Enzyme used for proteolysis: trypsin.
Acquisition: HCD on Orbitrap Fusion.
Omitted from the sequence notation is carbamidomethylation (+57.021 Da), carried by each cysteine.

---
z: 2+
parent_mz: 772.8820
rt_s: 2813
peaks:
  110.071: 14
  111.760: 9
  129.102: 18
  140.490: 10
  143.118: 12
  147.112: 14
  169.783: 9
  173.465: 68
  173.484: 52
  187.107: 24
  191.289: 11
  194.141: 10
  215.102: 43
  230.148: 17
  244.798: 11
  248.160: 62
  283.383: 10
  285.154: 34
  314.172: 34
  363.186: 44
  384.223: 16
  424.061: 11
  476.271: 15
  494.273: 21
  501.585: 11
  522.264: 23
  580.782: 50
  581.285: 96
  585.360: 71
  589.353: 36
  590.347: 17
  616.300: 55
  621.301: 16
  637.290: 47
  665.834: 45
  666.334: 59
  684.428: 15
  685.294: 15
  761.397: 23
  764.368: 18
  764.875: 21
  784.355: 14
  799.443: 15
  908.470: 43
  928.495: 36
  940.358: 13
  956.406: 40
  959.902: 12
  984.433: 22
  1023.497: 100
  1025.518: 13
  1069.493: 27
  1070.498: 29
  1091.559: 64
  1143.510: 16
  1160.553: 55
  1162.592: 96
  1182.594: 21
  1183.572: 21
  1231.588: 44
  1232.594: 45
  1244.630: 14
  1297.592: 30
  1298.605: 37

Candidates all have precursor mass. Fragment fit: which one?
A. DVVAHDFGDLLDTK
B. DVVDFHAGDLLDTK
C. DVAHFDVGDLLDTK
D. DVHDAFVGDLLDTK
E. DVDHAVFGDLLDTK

A; DVVAHDFGDLLDTK.

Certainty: 0.99
Identified fragments: 1023.497 is y9, 248.160 is y2, 666.334 is y12++ isotope, 616.300 is y11++, 1160.553 is y10, 580.782 is y10++, 637.290 is b6, 1232.594 is y11 isotope, 665.834 is y12++, 1231.588 is y11, 363.186 is y3, 215.102 is b2, 908.470 is y8, 956.406 is b9, 1298.605 is b12 isotope, 589.353 is y5, 314.172 is b3, 1297.592 is b12, 1070.498 is b10 isotope, 1069.493 is b10, 187.107 is a2, 522.264 is b5, 761.397 is y7, 494.273 is a5, 764.875 is p-NH3++ isotope, 129.102 is y1-H2O, 764.368 is p-NH3++, 230.148 is y2-H2O, 476.271 is y4, 784.355 is b7, 110.071 is immonium H, 147.112 is y1